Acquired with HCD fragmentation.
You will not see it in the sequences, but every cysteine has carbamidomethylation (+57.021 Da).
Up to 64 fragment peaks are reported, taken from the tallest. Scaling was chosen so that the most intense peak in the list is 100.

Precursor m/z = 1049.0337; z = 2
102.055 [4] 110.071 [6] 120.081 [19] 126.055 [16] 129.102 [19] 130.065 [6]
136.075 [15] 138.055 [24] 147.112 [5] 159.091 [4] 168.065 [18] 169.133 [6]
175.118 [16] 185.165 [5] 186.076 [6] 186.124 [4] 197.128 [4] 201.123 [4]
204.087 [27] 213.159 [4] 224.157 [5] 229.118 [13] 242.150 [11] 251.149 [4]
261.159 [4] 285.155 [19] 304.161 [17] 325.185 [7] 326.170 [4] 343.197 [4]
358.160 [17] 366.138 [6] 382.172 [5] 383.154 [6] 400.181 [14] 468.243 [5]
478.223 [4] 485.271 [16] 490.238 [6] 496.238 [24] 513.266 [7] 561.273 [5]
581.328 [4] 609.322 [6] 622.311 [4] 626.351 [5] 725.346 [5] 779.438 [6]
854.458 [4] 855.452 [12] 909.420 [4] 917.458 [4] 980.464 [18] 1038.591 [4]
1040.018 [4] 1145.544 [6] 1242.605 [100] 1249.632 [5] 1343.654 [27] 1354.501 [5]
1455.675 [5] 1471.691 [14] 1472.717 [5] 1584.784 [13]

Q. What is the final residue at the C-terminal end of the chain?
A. Arginine [R].

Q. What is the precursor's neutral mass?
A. Computed: 2096.053 Da. Method: (m/z − 1.00728) × 2.

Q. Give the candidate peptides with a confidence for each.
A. LDNGLLQTPPMGWLAWER (prob. 0.99)

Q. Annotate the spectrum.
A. 175.118 [y1 +R], 304.161 [y2 +E], 490.238 [y3 +W], 561.273 [y4 +A], 917.458 [y7 +GWL], 1145.544 [y9 +PM], 1242.605 [y10 +P], 1343.654 [y11 +T], 1584.784 [y13 +LQ], 229.118 [b2 +LD], 400.181 [b4 +NG], 513.266 [b5 +L], 626.351 [b6 +L], 855.452 [b8 +QT], 382.172 [b4-18], 383.154 [b4-17], 496.238 [b5-17], 609.322 [b6-17], 201.123 [a2], 485.271 [a5], 1040.018 [parent-18^2+], 242.150 [LQ internal], 285.155 [NGL internal], 325.185 [LQT-18 internal], 343.197 [LQT internal], 102.055 [Imm-E], 159.091 [Imm-W]